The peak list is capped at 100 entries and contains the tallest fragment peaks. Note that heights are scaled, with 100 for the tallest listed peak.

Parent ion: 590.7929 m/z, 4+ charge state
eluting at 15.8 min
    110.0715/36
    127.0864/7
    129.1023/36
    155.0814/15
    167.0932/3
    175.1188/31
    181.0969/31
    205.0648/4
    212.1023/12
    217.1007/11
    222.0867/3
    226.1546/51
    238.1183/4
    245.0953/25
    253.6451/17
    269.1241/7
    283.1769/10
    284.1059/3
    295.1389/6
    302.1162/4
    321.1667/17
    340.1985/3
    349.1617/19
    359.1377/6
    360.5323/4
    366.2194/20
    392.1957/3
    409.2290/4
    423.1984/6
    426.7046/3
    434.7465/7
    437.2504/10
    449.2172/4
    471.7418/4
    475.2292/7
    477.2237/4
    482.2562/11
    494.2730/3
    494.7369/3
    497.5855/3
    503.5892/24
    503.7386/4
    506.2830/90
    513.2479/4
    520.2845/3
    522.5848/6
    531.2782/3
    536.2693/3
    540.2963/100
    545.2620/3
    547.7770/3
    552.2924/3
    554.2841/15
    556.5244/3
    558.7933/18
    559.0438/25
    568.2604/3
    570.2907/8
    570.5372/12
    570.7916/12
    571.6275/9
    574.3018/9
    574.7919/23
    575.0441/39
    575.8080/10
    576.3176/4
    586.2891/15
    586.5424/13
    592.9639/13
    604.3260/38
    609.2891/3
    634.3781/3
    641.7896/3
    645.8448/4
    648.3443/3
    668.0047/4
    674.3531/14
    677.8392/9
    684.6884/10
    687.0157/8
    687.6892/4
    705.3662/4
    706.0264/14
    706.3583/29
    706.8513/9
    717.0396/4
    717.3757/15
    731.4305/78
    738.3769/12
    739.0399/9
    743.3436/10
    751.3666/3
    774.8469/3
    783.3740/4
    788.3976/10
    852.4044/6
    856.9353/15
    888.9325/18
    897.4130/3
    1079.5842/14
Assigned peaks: 540.2963 -> y(10)++, 506.2830 -> y(4), 731.4305 -> y(6), 226.1546 -> int. PK, 575.0441 -> precursor-CH4SO++++ iso1, 604.3260 -> y(12)++, 110.0715 -> imm H, 175.1188 -> y(1), 181.0969 -> b(2)-CH4SO, 706.3583 -> y(14)++, 245.0953 -> b(2), 503.5892 -> y(15)+++, 574.7919 -> precursor-CH4SO++++, 366.2194 -> y(6)++, 349.1617 -> int. PGGH, 888.9325 -> y(19)++, 253.6451 -> y(4)++, 586.2891 -> precursor-H2O++++, 856.9353 -> y(19)-CH4SO++, 155.0814 -> int. PG, 706.0264 -> y(23)+++, 1079.5842 -> y(10), 674.3531 -> y(14)-CH4SO++, 586.5424 -> precursor-NH3++++, 592.9639 -> y(19)+++, 738.3769 -> y(24)+++, 212.1023 -> int. PGG, 217.1007 -> a(2), 575.8080 -> y(11)++, 283.1769 -> int. GPK, 437.2504 -> int. PGGPK, 677.8392 -> y(13)++, 687.0157 -> y(22)+++, 475.2292 -> b(11)++, 127.0864 -> int. PG-CO, 269.1241 -> int. PGGG, 434.7465 -> y(7)++, 852.4044 -> b(10), 359.1377 -> b(4), 295.1389 -> b(4)-CH4SO, 423.1984 -> int. PGGGPG, 238.1183 -> b(3)-CH4SO, 409.2290 -> y(3), 302.1162 -> b(3), 360.5323 -> y(10)+++, 503.7386 -> b(12)++, 205.0648 -> int. GM[Oxidation], 645.8448 -> y(13)-CH4SO++, 668.0047 -> y(21)+++, 634.3781 -> y(5), 520.2845 -> b(6)-CH4SO, 340.1985 -> int. GGPK, 494.2730 -> int. PKPGGG, 392.1957 -> b(5)-CH4SO, 426.7046 -> b(10)++, 494.7369 -> b(12)-H2O++, 568.2604 -> b(13)-H2O++, 284.1059 -> b(3)-H2O
What it could be:
1. M[Oxidation]PGGPKPGGGPGM[Oxidation]GAPGGHPKPPHR | almost certain
Theoretical neutral mass: 2359.1426 Da; Share of listed intensity explained: 75%; Backbone bonds with an ion: 17 of 24; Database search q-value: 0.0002; Protein match: Splicing factor, proline- and glutamine-rich (Sfpq, Q8VIJ6); Protein positions: 204-228

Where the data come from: Sampled organism(s): Mus musculus. Recorded for this sample: material: brain lysate; extract: RNA pulldown eluate (biotin elution). Proteolytic enzyme: trypsin. The experiment used Q Exactive HF as its mass spectrometer.